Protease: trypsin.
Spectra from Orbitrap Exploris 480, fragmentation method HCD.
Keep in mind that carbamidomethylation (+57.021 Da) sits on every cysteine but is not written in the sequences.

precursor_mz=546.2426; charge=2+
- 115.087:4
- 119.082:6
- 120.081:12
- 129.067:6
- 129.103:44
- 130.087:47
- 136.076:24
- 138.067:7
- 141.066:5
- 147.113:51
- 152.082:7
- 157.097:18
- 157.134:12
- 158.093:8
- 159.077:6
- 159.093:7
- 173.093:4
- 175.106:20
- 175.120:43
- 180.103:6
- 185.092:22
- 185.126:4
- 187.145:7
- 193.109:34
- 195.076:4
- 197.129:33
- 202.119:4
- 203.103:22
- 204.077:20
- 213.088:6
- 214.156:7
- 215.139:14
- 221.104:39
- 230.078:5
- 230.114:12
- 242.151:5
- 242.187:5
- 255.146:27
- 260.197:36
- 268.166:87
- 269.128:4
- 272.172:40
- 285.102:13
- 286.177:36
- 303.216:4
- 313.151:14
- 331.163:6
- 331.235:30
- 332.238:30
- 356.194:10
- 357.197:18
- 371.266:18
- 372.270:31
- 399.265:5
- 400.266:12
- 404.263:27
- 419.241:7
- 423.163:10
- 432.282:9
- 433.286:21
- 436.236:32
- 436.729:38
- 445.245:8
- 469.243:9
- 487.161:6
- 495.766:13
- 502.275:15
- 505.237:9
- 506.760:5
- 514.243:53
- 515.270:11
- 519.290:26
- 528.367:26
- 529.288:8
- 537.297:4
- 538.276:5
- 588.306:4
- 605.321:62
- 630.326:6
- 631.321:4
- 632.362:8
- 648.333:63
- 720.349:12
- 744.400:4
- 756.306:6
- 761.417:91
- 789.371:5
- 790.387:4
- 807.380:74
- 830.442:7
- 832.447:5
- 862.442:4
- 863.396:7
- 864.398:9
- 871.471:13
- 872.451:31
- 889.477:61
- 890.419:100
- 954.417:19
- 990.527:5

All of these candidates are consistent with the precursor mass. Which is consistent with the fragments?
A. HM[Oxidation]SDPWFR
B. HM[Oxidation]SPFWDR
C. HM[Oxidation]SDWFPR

The answer is C.

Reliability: confident
Peak labels: 120.081 -> immonium F, 158.093 -> y_1-NH3, 159.093 -> immonium W, 175.120 -> y_1, 221.104 -> b_2-CH4SO, 255.146 -> y_2-NH3, 272.172 -> y_2, 285.102 -> b_2, 419.241 -> y_3, 423.163 -> b_4-CH4SO, 487.161 -> b_4, 514.243 -> parent-CH4SO²⁺, 605.321 -> y_4, 720.349 -> y_5, 789.371 -> y_6-H2O, 807.380 -> y_6, 890.419 -> y_7-CH4SO, 954.417 -> y_7